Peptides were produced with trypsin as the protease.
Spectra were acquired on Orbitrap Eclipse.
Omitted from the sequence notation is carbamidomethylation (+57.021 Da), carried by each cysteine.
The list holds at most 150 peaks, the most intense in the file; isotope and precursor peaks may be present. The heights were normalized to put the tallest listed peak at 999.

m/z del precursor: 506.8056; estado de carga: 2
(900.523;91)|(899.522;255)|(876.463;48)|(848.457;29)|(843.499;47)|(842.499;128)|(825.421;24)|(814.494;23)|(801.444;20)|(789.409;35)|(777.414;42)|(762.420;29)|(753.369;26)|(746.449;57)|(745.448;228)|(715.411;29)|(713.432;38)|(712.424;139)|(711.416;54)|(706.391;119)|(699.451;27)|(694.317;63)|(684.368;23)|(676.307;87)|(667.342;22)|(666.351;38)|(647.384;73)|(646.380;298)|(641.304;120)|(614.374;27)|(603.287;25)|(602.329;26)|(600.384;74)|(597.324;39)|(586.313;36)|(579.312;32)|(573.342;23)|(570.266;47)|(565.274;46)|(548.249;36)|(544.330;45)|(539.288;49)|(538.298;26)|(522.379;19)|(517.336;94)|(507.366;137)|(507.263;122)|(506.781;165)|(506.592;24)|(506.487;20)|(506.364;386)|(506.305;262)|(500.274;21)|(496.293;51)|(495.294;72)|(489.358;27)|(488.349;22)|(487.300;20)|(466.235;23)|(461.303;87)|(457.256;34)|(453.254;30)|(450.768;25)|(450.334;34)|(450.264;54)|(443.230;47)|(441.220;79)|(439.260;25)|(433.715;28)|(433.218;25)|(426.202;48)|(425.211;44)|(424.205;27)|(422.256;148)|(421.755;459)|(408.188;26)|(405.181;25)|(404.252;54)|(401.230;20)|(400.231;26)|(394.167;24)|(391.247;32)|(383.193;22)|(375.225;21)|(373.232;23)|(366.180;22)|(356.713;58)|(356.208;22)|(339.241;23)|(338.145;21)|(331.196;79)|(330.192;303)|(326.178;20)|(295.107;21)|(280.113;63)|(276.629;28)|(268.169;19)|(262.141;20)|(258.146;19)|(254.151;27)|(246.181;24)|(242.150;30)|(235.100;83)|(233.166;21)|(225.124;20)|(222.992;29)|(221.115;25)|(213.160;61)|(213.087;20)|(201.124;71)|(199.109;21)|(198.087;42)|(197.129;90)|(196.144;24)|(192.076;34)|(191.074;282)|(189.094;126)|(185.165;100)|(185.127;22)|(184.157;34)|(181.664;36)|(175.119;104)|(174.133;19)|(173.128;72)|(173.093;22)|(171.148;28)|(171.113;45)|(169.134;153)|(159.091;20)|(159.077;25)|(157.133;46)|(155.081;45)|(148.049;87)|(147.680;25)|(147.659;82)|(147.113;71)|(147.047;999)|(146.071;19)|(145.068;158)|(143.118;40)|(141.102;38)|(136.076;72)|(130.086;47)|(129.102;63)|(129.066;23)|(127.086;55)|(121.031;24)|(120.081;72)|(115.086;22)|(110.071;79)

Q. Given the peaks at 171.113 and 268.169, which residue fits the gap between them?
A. The distance between the peaks is 97.056, which fits the residue mass of proline (P), 97.053.

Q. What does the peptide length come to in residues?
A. The peptide has 10 residues.

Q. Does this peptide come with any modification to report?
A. No, none.

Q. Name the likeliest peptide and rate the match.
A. IGPVELSAVK
Est. probability: 99%
Competing matches: none

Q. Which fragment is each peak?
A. y1-H2O (129.102) | y1-NH3 (130.086) | a2 (143.118) | y1 (147.113) | b2 (171.113) | y2 (246.181) | internal GPV (254.151) | internal SAV (258.146) | b3 (268.169) | y7 2+ (373.232) | internal GPVE (383.193) | y4 (404.252) | y8 2+ (421.755) | y8 2+ M+1 (422.256) | internal PVEL (439.260) | y9 2+ (450.264) | y9 2+ M+1 (450.768) | y5 (517.336) | internal PVELSA (597.324) | y6 (646.380) | y6 M+1 (647.384) | y7 (745.448) | y7 M+1 (746.449) | y8 (842.499) | y8 M+1 (843.499) | y9 (899.522) | y9 M+1 (900.523)

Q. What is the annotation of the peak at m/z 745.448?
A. m/z 745.448 represents y7, namely the last 7 residues (VELSAVK), charge 1+.

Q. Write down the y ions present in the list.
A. y1, y2, y4, y5, y6, y7, y8 and y9.

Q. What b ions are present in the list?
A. b2 and b3.

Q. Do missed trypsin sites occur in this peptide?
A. No, none.